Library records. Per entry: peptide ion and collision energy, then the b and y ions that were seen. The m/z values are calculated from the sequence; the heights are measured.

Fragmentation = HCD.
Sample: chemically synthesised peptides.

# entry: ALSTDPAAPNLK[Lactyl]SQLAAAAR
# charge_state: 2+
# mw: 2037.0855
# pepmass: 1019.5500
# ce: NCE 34
|m/z|Abund [%]|annotation|
|:-:|:-:|:-:|
|175.119|9|y1|
|185.128|10|b2|
|246.156|3|y2|
|272.160|6|b3|
|317.193|5|y3|
|373.208|1|b4|
|388.230|6|y4|
|459.267|6|y5|
|488.235|4|b5|
|572.352|4|y6|
|585.288|2|b6|
|656.325|4|b7|
|656.373|11|y12^2+|
|691.891|4|y13^2+|
|700.410|4|y7|
|727.362|7|b8|
|775.936|4|y15^2+|
|787.442|18|y8|
|987.558|13|y9|
|1100.642|5|y10|
|1214.685|5|y11|
|1311.738|100|y12|
|1382.775|17|y13|
|1453.812|6|y14|
|1550.865|30|y15|
|1665.892|3|y16|

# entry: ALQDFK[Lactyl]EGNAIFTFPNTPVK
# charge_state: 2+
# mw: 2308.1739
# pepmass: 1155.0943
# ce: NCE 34
|m/z|Abund [%]|annotation|
|:-:|:-:|:-:|
|147.113|34|y1|
|185.128|26|b2|
|343.234|52|y3|
|428.214|22|b4|
|444.282|23|y4|
|558.325|9|y5|
|655.377|100|y6|
|775.398|11|b6|
|802.446|26|y7|
|903.493|21|y8|
|1050.562|13|y9|
|1146.543|15|b10|
|1405.747|15|y13|

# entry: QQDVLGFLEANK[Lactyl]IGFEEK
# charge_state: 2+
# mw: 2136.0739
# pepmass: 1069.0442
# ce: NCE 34
|m/z|Abund [%]|annotation|
|:-:|:-:|:-:|
|147.113|33|y1|
|257.124|26|b2|
|276.155|15|y2|
|372.151|23|b3|
|405.198|15|y3|
|471.220|12|b4|
|552.266|14|y4|
|609.288|100|y5|
|722.372|40|y6|
|922.488|28|y7|
|1036.531|22|y8|
|1107.568|31|y9|
|1236.611|19|y10|
|1349.695|37|y11|
|1496.763|14|y12|
|1553.785|38|y13|

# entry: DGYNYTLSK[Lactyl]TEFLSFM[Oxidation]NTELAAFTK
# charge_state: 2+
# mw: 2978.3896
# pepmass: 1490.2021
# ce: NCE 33
|m/z|Abund [%]|annotation|
|:-:|:-:|:-:|
|248.160|100|y2|
|450.162|61|b4|
|466.266|82|y4|
|537.303|98|y5|
|613.225|47|b5|
|650.387|51|y6|
|994.520|71|y9|
|1375.656|87|y12|

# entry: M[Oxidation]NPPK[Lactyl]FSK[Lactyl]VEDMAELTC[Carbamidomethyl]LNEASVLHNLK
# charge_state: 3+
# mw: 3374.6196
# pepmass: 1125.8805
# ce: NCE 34
|m/z|Abund [%]|annotation|
|:-:|:-:|:-:|
|147.113|23|y1|
|260.197|12|y2|
|262.086|100|b2|
|359.138|28|b3|
|374.240|41|y3|
|511.299|80|y4|
|595.300|21|b9^2+|
|624.383|69|y5|
|656.307|23|b5|
|717.334|11|b11^2+|
|723.451|28|y6|
|803.376|27|b6|
|810.483|51|y7|
|818.373|10|b13^2+|
|881.520|65|y8|
|890.408|11|b7|
|1010.563|43|y9|
|1090.524|23|b8|
|1124.606|87|y10|
|1189.592|15|b9|
|1237.690|54|y11|
|1433.662|12|b11|

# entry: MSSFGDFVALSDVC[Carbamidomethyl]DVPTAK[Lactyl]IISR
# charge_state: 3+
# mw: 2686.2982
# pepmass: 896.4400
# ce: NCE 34
|m/z|Abund [%]|annotation|
|:-:|:-:|:-:|
|175.119|6|y1|
|219.080|1|b2|
|262.151|5|y2|
|375.235|6|y3|
|479.290|14|y8^2+|
|488.319|6|y4|
|625.229|2|b6|
|688.435|4|y5|
|759.472|9|y6|
|772.297|3|b7|
|860.520|11|y7|
|871.365|2|b8|
|942.403|5|b9|
|957.573|100|y8|
|1055.487|2|b10|
|1056.641|7|y9|
|1171.668|8|y10|
|1257.546|2|b12|
|1356.614|1|b13|

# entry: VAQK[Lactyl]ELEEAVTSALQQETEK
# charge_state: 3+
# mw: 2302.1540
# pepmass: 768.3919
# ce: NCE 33
|m/z|Abund [%]|annotation|
|:-:|:-:|:-:|
|147.113|26|y1|
|171.113|12|b2|
|276.155|22|y2|
|299.171|17|b3|
|377.203|31|y3|
|435.732|16|b7^2+|
|438.227|6|y7^2+|
|499.287|21|b4|
|500.253|28|b8^2+|
|506.246|24|y4|
|535.772|33|b9^2+|
|585.306|9|b10^2+|
|628.330|36|b5|
|634.304|40|y5|
|635.830|7|b11^2+|
|741.414|35|b6|
|762.363|64|y6|
|870.457|38|b7|
|875.447|85|y7|
|946.484|53|y8|
|999.499|56|b8|
|1033.516|69|y9|
|1070.536|74|b9|
|1134.564|100|y10|
|1169.605|10|b10|
|1233.632|16|y11|

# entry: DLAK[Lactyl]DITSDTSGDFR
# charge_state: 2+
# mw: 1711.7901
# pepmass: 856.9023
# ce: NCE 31
|m/z|Abund [%]|annotation|
|:-:|:-:|:-:|
|175.119|100|y1|
|229.118|72|b2|
|300.155|26|b3|
|322.187|52|y2|
|399.175|5|y7^2+|
|437.214|1|y3|
|493.215|7|y9^2+|
|494.236|9|y4|
|581.268|24|y5|
|610.288|12|b11^2+|
|615.298|23|b5|
|682.315|37|y6|
|728.383|6|b6|
|797.342|11|y7|
|829.430|15|b7|
|884.374|34|y8|
|985.422|83|y9|
|1098.506|18|y10|
|1132.537|2|b10|
|1213.533|84|y11|
|1413.649|9|y12|

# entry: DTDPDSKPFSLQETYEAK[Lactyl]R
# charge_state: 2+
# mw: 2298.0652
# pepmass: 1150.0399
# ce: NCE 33
|m/z|Abund [%]|annotation|
|:-:|:-:|:-:|
|175.119|11|y1|
|217.082|2|b2|
|332.109|7|b3|
|375.235|3|y2|
|429.162|1|b4|
|446.272|8|y3|
|544.189|2|b5|
|575.315|3|y4|
|631.221|9|b6|
|738.378|4|y5|
|770.886|7|y12^2+|
|834.933|6|y13^2+|
|839.426|8|y6|
|878.449|10|y14^2+|
|968.468|11|y7|
|984.489|22|y16^2+|
|1092.526|2|y18^2+|
|1096.527|13|y8|
|1209.611|8|y9|
|1296.643|12|y10|
|1443.711|5|y11|
|1540.764|100|y12|
|1668.859|3|y13|

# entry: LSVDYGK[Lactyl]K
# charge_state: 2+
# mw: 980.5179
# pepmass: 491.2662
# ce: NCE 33
|m/z|Abund [%]|annotation|
|:-:|:-:|:-:|
|147.113|13|y1|
|201.123|43|b2|
|300.192|1|b3|
|347.229|25|y2|
|391.208|1|y6^2+|
|404.250|50|y3|
|415.219|3|b4|
|567.314|91|y4|
|635.304|4|b6|
|682.341|94|y5|
|781.409|70|y6|
|868.441|100|y7|

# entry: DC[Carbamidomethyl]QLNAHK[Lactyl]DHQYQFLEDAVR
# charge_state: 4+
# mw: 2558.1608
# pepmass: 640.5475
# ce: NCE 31
|m/z|Abund [%]|annotation|
|:-:|:-:|:-:|
|175.119|30|y1|
|230.629|1|y4^2+|
|274.187|7|y2|
|276.065|1|b2|
|295.151|1|y5^2+|
|345.224|49|y3|
|351.693|2|y6^2+|
|460.251|48|y4|
|469.233|1|y11^3+|
|489.256|1|y8^2+|
|517.208|1|b4|
|520.235|1|b8^2+|
|570.788|1|y9^2+|
|574.281|1|y13^3+|
|589.294|100|y5|
|634.817|2|y10^2+|
|643.646|3|y15^3+|
|681.661|1|y16^3+|
|702.378|35|y6|
|703.347|3|y11^2+|
|719.355|12|y17^3+|
|760.860|1|y12^2+|
|762.042|4|y18^3+|
|791.839|1|b12^2+|
|815.385|2|y19^3+|
|839.346|1|b7|
|849.446|34|y7|
|855.868|1|b13^2+|
|860.918|4|y13^2+|
|929.448|4|y14^2+|
|964.966|6|y15^2+|
|977.505|14|y8|
|985.944|1|b15^2+|
|1021.988|7|y16^2+|
|1078.530|2|y17^2+|
|1140.568|10|y9|
|1142.559|2|y18^2+|
|1268.627|2|y10|
|1520.713|1|y12|

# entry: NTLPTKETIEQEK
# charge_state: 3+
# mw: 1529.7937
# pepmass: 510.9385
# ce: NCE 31
|m/z|Abund [%]|annotation|
|:-:|:-:|:-:|
|147.113|100|y1|
|216.098|25|b2|
|276.155|32|y2|
|329.182|17|b3|
|404.214|11|y3|
|438.719|9|y7^2+|
|502.767|27|y8^2+|
|533.257|22|y4|
|553.290|11|y9^2+|
|564.301|4|b10^2+|
|601.817|88|y10^2+|
|628.330|5|b11^2+|
|646.341|8|y5|
|655.377|1|b6|
|658.359|35|y11^2+|
|708.883|1|y12^2+|
|747.388|14|y6|
|784.420|2|b7|
|876.431|15|y7|
|1004.526|9|y8|
|1105.573|4|y9|

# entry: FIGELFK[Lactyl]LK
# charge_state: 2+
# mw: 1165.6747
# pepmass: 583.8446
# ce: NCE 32
|m/z|Abund [%]|annotation|
|:-:|:-:|:-:|
|147.113|6|y1|
|260.197|7|y2|
|261.160|29|b2|
|304.194|1|y4^2+|
|318.181|8|b3|
|360.736|1|y5^2+|
|447.224|6|b4|
|460.313|15|y3|
|510.310|1|y8^2+|
|560.308|1|b5|
|607.381|17|y4|
|707.376|1|b6|
|720.465|13|y5|
|849.508|5|y6|
|906.529|100|y7|
|1019.614|9|y8|

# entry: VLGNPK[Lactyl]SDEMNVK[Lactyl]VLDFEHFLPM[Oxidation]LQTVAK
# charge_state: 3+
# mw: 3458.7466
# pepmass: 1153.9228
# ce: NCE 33
|m/z|Abund [%]|annotation|
|:-:|:-:|:-:|
|147.113|20|y1|
|213.160|97|b2|
|218.150|39|y2|
|270.181|100|b3|
|317.218|23|y3|
|384.224|41|b4|
|418.266|41|y4|
|481.277|12|b5|
|546.325|9|y5|
|659.409|15|y6|
|681.393|18|b6|
|902.969|8|y15^2+|
|903.497|92|y8|
|1016.581|30|y9|
|1052.561|21|y17^2+|
|1163.649|31|y10|
|1300.708|22|y11|
|1356.646|9|b12|
|1390.188|14|y23^2+|
|1576.819|12|y13|
|1804.930|11|y15|